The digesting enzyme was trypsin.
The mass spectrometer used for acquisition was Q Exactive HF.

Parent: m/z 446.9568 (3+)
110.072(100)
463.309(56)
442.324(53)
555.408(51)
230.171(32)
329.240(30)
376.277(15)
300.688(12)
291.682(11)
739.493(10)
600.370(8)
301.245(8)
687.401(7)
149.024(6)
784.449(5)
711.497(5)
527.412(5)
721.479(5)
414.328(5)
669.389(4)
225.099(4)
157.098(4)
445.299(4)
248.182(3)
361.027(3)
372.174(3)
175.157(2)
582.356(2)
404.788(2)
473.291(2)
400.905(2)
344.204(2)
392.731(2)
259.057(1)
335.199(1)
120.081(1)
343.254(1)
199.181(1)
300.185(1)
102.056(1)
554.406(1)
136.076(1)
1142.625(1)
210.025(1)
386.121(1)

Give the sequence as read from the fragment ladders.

The precursor sits at m/z 446.9568 with charge 3+, so the neutral mass is 1337.849 Da.

y fragments, read from the C-terminus, starting with one water and one proton (19.018):
y1 376.277: +357.259 = K(+229.16)
y2 463.309: +87.032 = S
y3 600.370: +137.061 = H
y4 687.401: +87.031 = S
y5 784.449: +97.048 = P
From the final y ion to the whole peptide (MH+): 554.41 = a gap (residues unknown)

b ladder from the N-terminus, baseline proton = 1.007:
b1 329.240: +328.233 = V with the terminal +229.16
b2 442.324: +113.084 = L/I
b3 555.408: +113.084 = L/I
b5 739.493: +184.085 = possibly P + S (order not shown)
Delta mass, final b ion to full peptide (MH+ minus water): 581.35 = a gap (residues unknown)

Match: (tmt)-VLLPSHSK(tmt), calculated mass 1337.844 Da. The masses do not tell L from I, so that choice is not read from the ladders.

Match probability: 99%
Identified fragments:
mz,ion
110.072,imm(H)
225.099,internal SH
230.171,cleaved tag
291.682,y(3)-18^2
300.688,y(3)^2
301.245,a(1)
329.240,b(1)
335.199,y(4)-18^2
344.204,y(4)^2
376.277,y(1)
392.731,y(5)^2
414.328,a(2)
442.324,b(2)
445.299,y(2)-18
463.309,y(2)
473.291,b(7)-18^2
527.412,a(3)
555.408,b(3)
582.356,y(3)-18
600.370,y(3)
669.389,y(4)-18
687.401,y(4)
711.497,a(5)
721.479,b(5)-18
739.493,b(5)
784.449,y(5)